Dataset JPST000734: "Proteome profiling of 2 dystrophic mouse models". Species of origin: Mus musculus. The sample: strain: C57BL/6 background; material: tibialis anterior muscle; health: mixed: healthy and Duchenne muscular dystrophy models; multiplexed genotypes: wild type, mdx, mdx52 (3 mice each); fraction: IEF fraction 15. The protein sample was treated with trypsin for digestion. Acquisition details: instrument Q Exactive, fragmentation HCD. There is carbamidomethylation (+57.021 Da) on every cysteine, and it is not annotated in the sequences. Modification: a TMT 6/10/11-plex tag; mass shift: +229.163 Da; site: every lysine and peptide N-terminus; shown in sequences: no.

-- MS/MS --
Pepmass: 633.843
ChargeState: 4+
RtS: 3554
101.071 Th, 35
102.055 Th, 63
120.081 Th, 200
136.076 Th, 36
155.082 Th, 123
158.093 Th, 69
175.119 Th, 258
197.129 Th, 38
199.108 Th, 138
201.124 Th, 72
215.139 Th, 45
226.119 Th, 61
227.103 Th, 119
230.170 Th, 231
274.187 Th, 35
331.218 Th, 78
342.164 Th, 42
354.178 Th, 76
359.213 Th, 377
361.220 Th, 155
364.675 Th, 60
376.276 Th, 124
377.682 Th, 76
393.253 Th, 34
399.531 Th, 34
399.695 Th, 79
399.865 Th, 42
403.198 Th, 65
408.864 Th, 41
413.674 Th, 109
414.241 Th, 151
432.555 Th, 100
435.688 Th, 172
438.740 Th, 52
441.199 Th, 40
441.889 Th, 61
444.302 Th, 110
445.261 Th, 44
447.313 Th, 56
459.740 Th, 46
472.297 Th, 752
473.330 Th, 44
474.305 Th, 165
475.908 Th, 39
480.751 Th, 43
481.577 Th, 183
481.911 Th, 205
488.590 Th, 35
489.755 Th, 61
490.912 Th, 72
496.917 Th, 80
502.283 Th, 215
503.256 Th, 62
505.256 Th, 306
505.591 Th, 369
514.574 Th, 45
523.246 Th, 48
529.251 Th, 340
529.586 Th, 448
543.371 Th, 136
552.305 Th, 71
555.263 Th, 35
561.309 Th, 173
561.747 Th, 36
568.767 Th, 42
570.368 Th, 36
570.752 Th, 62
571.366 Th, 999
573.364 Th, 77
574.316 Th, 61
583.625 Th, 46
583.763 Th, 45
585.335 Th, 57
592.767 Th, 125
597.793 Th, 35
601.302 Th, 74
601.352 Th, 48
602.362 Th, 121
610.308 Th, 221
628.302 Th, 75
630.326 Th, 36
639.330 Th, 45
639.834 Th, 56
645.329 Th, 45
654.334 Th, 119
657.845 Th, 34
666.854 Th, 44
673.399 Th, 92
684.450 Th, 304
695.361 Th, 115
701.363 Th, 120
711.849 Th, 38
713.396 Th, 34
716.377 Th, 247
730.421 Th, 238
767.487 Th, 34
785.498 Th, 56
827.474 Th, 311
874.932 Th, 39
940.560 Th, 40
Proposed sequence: ELVITPEVDLSEIPGAQISVR, carrying a calcium ion in place of two protons (+37.947 Da) at an undetermined site
Confidence in the match: highly likely
Protein: Titin (Ttn, A2ASS6)
Species: Mus musculus
Peak assignments:
imm. Q 101.071
imm. E 102.055
PG internal 155.082
y1-NH3 158.093
y1 175.119
IT-H2O internal 197.129
TP internal 199.108
LS internal 201.124
IT internal 215.139
PGA internal 226.119
PE internal 227.103
cleaved tag 230.170
y2 274.187
a1 331.218
PGAQ internal 354.178
b1 359.213
y3 361.220
y8^2+ 414.241
PEVD internal 441.199
a2 444.302
b2 472.297
y4 474.305
a3 543.371
b3 571.366
y5-NH3 585.335
y11^2+ 597.793
y5 602.362
y12-H2O^2+ 645.329
y12^2+ 654.334
y6 673.399
b4 684.450
y13^2+ 711.849
y7-NH3 713.396
y7 730.421
b5-H2O 767.487
b5 785.498
y8 827.474
y9 940.560